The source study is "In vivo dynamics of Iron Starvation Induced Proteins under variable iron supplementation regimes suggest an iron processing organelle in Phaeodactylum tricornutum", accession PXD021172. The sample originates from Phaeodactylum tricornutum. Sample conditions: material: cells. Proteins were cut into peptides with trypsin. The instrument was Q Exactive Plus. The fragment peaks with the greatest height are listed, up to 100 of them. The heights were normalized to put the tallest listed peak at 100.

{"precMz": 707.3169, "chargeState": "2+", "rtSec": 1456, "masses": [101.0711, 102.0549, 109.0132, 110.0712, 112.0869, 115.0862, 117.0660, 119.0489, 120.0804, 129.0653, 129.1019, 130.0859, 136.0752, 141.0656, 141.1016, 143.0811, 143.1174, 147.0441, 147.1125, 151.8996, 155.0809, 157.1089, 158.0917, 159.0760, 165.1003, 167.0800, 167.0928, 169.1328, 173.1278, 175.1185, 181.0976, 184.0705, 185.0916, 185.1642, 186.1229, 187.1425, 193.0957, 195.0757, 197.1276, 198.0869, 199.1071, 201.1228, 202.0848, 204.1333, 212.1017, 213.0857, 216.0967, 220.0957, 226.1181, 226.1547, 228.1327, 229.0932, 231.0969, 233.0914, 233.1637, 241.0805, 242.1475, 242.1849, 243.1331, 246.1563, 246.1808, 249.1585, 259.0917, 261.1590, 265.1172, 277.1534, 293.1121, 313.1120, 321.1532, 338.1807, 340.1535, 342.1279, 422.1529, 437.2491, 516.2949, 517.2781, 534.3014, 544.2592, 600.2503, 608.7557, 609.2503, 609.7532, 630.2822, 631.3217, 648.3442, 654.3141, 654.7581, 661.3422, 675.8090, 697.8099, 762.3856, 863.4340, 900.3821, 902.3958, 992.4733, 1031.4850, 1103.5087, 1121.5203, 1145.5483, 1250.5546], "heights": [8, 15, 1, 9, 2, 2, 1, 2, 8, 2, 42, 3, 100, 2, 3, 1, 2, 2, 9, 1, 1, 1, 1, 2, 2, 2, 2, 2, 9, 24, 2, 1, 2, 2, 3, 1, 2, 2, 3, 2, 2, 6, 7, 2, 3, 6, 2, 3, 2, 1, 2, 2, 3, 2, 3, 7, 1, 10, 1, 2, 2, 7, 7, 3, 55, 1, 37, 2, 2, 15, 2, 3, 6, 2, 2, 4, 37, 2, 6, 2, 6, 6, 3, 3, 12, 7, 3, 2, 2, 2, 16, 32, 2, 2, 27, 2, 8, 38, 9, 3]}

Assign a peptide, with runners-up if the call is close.
YEEETNNPVYR
Estimated probability: 0.99

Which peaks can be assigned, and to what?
{"175.12": "y1", "338.18": "y2", "437.25": "y3", "534.30": "y4", "648.34": "y5", "762.39": "y6", "863.43": "y7", "992.47": "y8", "1121.52": "y9", "1250.55": "y10", "293.11": "b2", "422.15": "b3", "157.11": "y1-H2O", "158.09": "y1-NH3", "321.15": "y2-NH3", "516.29": "y4-H2O", "517.28": "y4-NH3", "631.32": "y5-NH3", "1103.51": "y9-H2O", "265.12": "a2", "169.13": "int(PV-CO)", "197.13": "int(PV)", "198.09": "int(TN-H2O)", "212.10": "int(NP)", "213.09": "int(ET-H2O)", "216.10": "int(TN)", "229.09": "int(NN)", "231.10": "int(ET)", "241.08": "int(EE-H2O)", "259.09": "int(EE)", "102.05": "E immonium", "112.09": "R-NH3 immonium", "136.08": "Y immonium"}

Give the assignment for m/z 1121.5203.
m/z 1121.5203 = y9; the last 9 residues (EETNNPVYR), charge 1+.